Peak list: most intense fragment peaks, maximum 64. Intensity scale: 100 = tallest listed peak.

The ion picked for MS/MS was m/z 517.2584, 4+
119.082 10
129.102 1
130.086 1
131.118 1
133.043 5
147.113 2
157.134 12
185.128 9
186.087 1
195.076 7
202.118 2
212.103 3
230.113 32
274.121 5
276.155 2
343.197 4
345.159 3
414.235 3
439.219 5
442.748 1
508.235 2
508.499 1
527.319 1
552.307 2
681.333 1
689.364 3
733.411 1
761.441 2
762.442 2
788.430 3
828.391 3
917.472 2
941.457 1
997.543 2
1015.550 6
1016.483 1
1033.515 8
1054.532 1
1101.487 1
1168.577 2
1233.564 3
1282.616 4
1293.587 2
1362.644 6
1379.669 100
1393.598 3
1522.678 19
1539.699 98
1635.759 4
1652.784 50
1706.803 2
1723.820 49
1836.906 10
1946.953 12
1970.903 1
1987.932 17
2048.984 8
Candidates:
#1 TQIAIC[+57.0215]PNNHEVHIYEK	0.99
Mods: carbamidomethylation on C6
Elemental formula: C90H140N26O28S
Calculated monoisotopic mass: 2065.0051 Da
Matched intensity: 86%
Measured neutral mass: 2065.004 Da
Assignments:
129.10 y1-H2O
130.09 y1-NH3
133.04 imm. C(cam)
147.11 y1
157.13 IA-CO internal
185.13 IA internal
202.12 a2
212.10 b2-H2O
230.11 b2
274.12 IC[+57.0215] internal
276.16 y2
343.20 b3
345.16 AIC[+57.0215] internal
414.24 b4
439.22 y3
527.32 b5
552.31 y4
681.33 y11-H2O 2+
689.36 y5
788.43 y6
917.47 y7
1033.52 precursor 2+
1054.53 y8
1168.58 y9
1282.62 y10
1362.64 y11-NH3
1379.67 y11
1522.68 y12-NH3
1539.70 y12
1635.76 y13-NH3
1652.78 y13
1706.80 y14-NH3
1723.82 y14
1836.91 y15
1946.95 y16-H2O

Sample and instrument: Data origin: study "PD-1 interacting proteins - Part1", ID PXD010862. Origin (species): Mus musculus. Experimental condition: material: CD4+ effector T cells; extract: Strep-Tactin affinity purification of PD-1 complexes. Proteins were subjected to digestion with trypsin. What were the spectra measured on? Orbitrap Fusion Lumos. Peaks come from MaxQuant's processed lists, in which most multiply charged fragments are given as 1+.